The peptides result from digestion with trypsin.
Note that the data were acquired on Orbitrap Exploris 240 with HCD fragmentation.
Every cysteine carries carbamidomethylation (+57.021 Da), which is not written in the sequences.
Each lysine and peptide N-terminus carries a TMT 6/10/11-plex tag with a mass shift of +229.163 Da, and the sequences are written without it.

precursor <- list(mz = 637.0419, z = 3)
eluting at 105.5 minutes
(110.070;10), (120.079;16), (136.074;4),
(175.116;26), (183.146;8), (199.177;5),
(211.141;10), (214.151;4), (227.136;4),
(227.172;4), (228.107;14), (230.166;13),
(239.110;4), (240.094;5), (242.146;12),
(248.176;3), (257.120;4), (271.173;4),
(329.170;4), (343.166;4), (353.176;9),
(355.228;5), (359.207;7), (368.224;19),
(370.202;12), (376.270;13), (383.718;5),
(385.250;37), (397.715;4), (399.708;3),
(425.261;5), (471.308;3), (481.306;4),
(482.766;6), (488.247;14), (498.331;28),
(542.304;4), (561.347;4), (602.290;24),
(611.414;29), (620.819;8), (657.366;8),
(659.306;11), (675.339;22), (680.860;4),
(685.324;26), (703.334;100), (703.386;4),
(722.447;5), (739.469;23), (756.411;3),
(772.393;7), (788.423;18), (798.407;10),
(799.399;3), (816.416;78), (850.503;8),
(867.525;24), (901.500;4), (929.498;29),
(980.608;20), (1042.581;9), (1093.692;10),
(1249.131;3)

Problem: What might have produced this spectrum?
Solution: EENTIILQQLLPLR, near certain

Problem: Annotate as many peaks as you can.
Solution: 703.33 is b4, 816.42 is b5, 385.25 is y3, 611.41 is y5, 929.50 is b6, 498.33 is y4, 685.32 is b4-H2O, 175.12 is y1, 867.53 is y7, 602.29 is b3, 739.47 is y6, 675.34 is a4, 980.61 is y8, 368.22 is y3-NH3, 788.42 is a5, 488.25 is b2, 230.17 is cleaved tag, 242.15 is int. LQ, 370.20 is int. LQQ, 211.14 is int. LP, 1093.69 is y9, 798.41 is b5-H2O, 1042.58 is b7, 850.50 is y7-NH3, 183.15 is int. LP-CO, 359.21 is b1, 722.45 is y6-NH3, 355.23 is int. ILQ, 199.18 is int. II-CO, 257.12 is int. QQ, 901.50 is a6, 481.31 is y4-NH3, 214.15 is int. LQ-CO, 227.17 is int. II, 271.17 is y2-NH3

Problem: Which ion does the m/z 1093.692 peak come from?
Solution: At m/z 1093.692 the ion is y9, which denotes the last 9 residues (ILQQLLPLR), charge 1+.

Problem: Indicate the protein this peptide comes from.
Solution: Neurolysin, mitochondrial (Nln, Q91YP2), residues 274 to 287.